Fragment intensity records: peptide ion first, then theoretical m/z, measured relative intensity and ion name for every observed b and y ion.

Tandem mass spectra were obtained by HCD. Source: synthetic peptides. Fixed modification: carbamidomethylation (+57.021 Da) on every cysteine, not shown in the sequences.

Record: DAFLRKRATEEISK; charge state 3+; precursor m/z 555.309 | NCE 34
-----
147.11/55 (y1)
187.07/6 (b2)
234.14/49 (y2)
334.14/4 (b3)
347.23/8 (y3)
444.26/4 (b7²⁺)
476.27/2 (y4)
479.78/1 (b8²⁺)
530.31/1 (b9²⁺)
531.30/3 (y9²⁺)
594.83/15 (b10²⁺)
603.32/2 (b5)
609.35/1 (y10²⁺)
659.35/100 (b11²⁺)
665.89/1 (y11²⁺)
706.36/1 (y6)
715.89/27 (b12²⁺)
731.42/3 (b6)
739.43/2 (y12²⁺)
759.41/20 (b13²⁺)
777.40/1 (y7)
-----

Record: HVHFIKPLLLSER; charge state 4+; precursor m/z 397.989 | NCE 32
-----
175.12/31 (y1)
187.60/9 (b3²⁺)
196.10/1 (y3²⁺)
237.13/22 (b2)
252.64/3 (y4²⁺)
261.13/5 (b4²⁺)
304.16/9 (y2)
317.68/1 (b5²⁺)
324.86/1 (b8³⁺)
374.19/14 (b3)
381.72/1 (b6²⁺)
391.19/100 (y3)
414.25/1 (y7²⁺)
429.26/2 (b11³⁺)
430.25/4 (b7²⁺)
486.79/10 (b8²⁺)
504.28/72 (y4)
521.26/14 (b4)
543.33/6 (b9²⁺)
617.36/14 (y5)
634.35/15 (b5)
730.45/2 (y6)
762.44/4 (b6)
827.50/7 (y7)
-----

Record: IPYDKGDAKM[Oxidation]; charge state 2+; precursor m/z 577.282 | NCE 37
-----
166.05/100 (y1)
294.15/15 (y2)
520.74/55 (y9²⁺)
537.23/19 (y5)
665.33/19 (y6)
780.36/50 (y7)
943.42/21 (y8)
-----

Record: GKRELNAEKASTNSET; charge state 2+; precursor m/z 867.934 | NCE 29
-----
249.11/3 (y2)
342.22/5 (b3)
450.18/4 (y4)
471.27/5 (b4)
513.79/4 (b9²⁺)
549.31/11 (b10²⁺)
551.23/5 (y5)
584.35/9 (b5)
592.82/10 (b11²⁺)
638.26/8 (y6)
643.35/13 (b12²⁺)
698.39/14 (b6)
700.37/32 (b13²⁺)
709.30/6 (y7)
743.88/28 (b14²⁺)
769.43/12 (b7)
775.38/5 (y14²⁺)
808.41/100 (b15²⁺)
837.39/26 (y8)
898.47/36 (b8)
966.44/4 (y9)
1026.57/39 (b9)
1097.61/28 (b10)
1151.52/5 (y11)
1184.64/11 (b11)
-----

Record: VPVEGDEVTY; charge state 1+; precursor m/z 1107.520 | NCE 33
-----
182.08/1 (y1)
197.13/50 (b2)
283.13/8 (y2)
296.20/16 (b3)
382.20/2 (y3)
425.24/33 (b4)
482.26/8 (b5)
511.24/1 (y4)
597.29/39 (b6)
626.27/1 (y5)
726.33/100 (b7)
812.33/3 (y7)
825.40/26 (b8)
926.45/5 (b9)
1008.45/8 (y9)
-----

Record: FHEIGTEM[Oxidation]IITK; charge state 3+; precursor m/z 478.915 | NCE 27
-----
147.11/45 (y1)
237.67/5 (y4²⁺)
248.16/100 (y2)
285.13/64 (b2)
292.64/3 (b5²⁺)
311.19/11 (y5²⁺)
343.17/6 (b6²⁺)
361.24/79 (y3)
375.71/5 (y6²⁺)
407.69/4 (b7²⁺)
414.18/48 (b3)
426.23/7 (y7²⁺)
474.33/92 (y4)
481.21/8 (b8²⁺)
511.28/2 (y9²⁺)
527.26/25 (b4)
584.28/38 (b5)
621.36/79 (y5)
644.82/2 (b11²⁺)
685.33/23 (b6)
750.41/38 (y6)
814.37/20 (b7)
851.45/5 (y7)
908.48/3 (y8)
961.41/21 (b8)
1074.49/6 (b9)
-----

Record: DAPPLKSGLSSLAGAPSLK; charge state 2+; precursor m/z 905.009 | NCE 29
-----
147.11/2 (y1)
187.07/1 (b2)
260.20/2 (y2)
284.12/4 (b3)
347.23/1 (y3)
381.18/3 (b4)
444.28/25 (y4)
494.26/2 (b5)
515.32/2 (y5)
572.34/6 (y6)
619.34/1 (b13²⁺)
622.36/1 (b6)
643.38/4 (y7)
647.85/1 (b14²⁺)
658.38/3 (y14²⁺)
683.37/1 (b15²⁺)
709.39/3 (b7)
714.92/1 (y15²⁺)
756.46/1 (y8)
763.45/6 (y16²⁺)
766.41/1 (b8)
775.41/1 (b17²⁺)
811.98/100 (y17²⁺)
843.49/2 (y9)
847.50/21 (y18²⁺)
879.49/1 (b9)
930.53/4 (y10)
966.53/1 (b10)
1043.61/1 (y11)
1053.56/1 (b11)
1100.63/5 (y12)
1166.64/1 (b12)
1187.66/12 (y13)
1237.68/1 (b13)
1294.70/1 (b14)
1315.76/3 (y14)
1365.74/2 (b15)
1428.84/1 (y15)
1525.89/1 (y16)
-----

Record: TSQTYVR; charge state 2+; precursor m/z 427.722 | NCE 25
-----
175.12/32 (y1)
189.09/45 (b2)
333.68/16 (y5²⁺)
538.30/100 (y4)
666.36/92 (y5)
753.39/18 (y6)
-----

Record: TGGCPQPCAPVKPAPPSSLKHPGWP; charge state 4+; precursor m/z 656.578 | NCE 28
-----
116.07/80 (y1)
159.08/33 (b2)
216.10/24 (b3)
302.15/13 (y2)
376.13/96 (b4)
456.22/43 (y4)
461.25/3 (y8²⁺)
553.29/4 (y10²⁺)
593.28/11 (y5)
601.24/28 (b6)
601.82/50 (y11²⁺)
637.34/18 (y12²⁺)
675.02/64 (y19³⁺)
685.86/9 (y13²⁺)
711.34/13 (b14²⁺)
717.71/7 (y20³⁺)
721.38/8 (y6)
749.91/5 (y14²⁺)
750.06/52 (y21³⁺)
774.72/5 (b23³⁺)
803.40/9 (y22³⁺)
834.46/5 (y7)
836.75/6 (b24³⁺)
841.42/4 (y24³⁺)
847.97/19 (y16²⁺)
883.49/18 (y17²⁺)
921.49/5 (y8)
963.51/5 (y18²⁺)
1008.53/6 (y9)
1012.03/100 (y19²⁺)
1105.58/11 (y10)
1124.59/4 (y21²⁺)
1202.63/9 (y11)
1204.60/4 (y22²⁺)
1273.67/4 (y12)
1370.72/11 (y13)
-----

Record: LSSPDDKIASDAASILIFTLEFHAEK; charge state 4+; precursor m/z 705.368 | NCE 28
-----
147.11/19 (y1)
201.12/71 (b2)
276.16/8 (y2)
347.19/17 (y3)
484.25/16 (y4)
487.75/9 (y8²⁺)
561.28/39 (y9²⁺)
617.83/23 (y10²⁺)
631.32/24 (y5)
631.33/24 (y17³⁺)
636.31/16 (b13²⁺)
674.37/44 (y11²⁺)
730.91/16 (y12²⁺)
735.40/6 (y20³⁺)
736.37/21 (b15²⁺)
760.36/47 (y6)
774.43/31 (y13²⁺)
792.91/13 (b16²⁺)
809.95/16 (y14²⁺)
844.44/40 (y23³⁺)
849.45/10 (b17²⁺)
856.44/8 (b8)
873.45/76 (y7)
873.45/76 (y24³⁺)
902.46/19 (y25³⁺)
927.48/11 (b9)
946.49/17 (y17²⁺)
973.51/16 (b19²⁺)
974.49/71 (y8)
982.01/14 (y18²⁺)
1038.55/10 (y19²⁺)
1121.56/100 (y9)
1234.65/53 (y10)
1236.64/8 (b23²⁺)
1347.73/22 (y11)
-----

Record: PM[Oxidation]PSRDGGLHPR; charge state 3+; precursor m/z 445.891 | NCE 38
-----
175.12/18 (y1)
205.12/2 (y3²⁺)
245.10/11 (b2)
272.17/22 (y2)
409.23/6 (y3)
454.25/3 (y8²⁺)
497.76/8 (y9²⁺)
546.29/100 (y10²⁺)
619.81/8 (y11²⁺)
636.36/12 (y6)
751.38/10 (y7)
-----

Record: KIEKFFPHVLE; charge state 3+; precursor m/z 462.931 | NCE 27
-----
148.06/70 (y1)
242.19/3 (b2)
261.14/44 (y2)
323.70/2 (b5²⁺)
360.21/1 (y3)
371.23/4 (b3)
397.23/5 (b6²⁺)
444.73/1 (y7²⁺)
445.76/1 (b7²⁺)
497.27/5 (y4)
499.32/6 (b4)
508.78/2 (y8²⁺)
514.29/100 (b8²⁺)
563.82/98 (b9²⁺)
573.30/5 (y9²⁺)
594.32/27 (y5)
620.37/25 (b10²⁺)
629.85/10 (y10²⁺)
646.39/2 (b5)
741.39/7 (y6)
793.46/2 (b6)
888.46/2 (y7)
890.51/1 (b7)
1027.57/2 (b8)
-----

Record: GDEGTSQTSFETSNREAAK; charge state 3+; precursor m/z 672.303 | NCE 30
-----
147.11/19 (y1)
173.06/42 (b2)
218.15/7 (y2)
289.19/3 (y3)
302.10/10 (b3)
359.12/4 (b4)
388.21/3 (y7²⁺)
418.23/4 (y4)
438.73/5 (y8²⁺)
460.17/6 (b5)
576.79/11 (y10²⁺)
620.30/31 (y11²⁺)
670.83/59 (y12²⁺)
734.85/30 (y13²⁺)
775.41/5 (y7)
778.37/81 (y14²⁺)
828.89/35 (y15²⁺)
857.41/100 (y16²⁺)
876.45/10 (y8)
921.93/26 (y17²⁺)
1005.50/7 (y9)
1152.56/5 (y10)
1239.60/6 (y11)
1340.64/6 (y12)
-----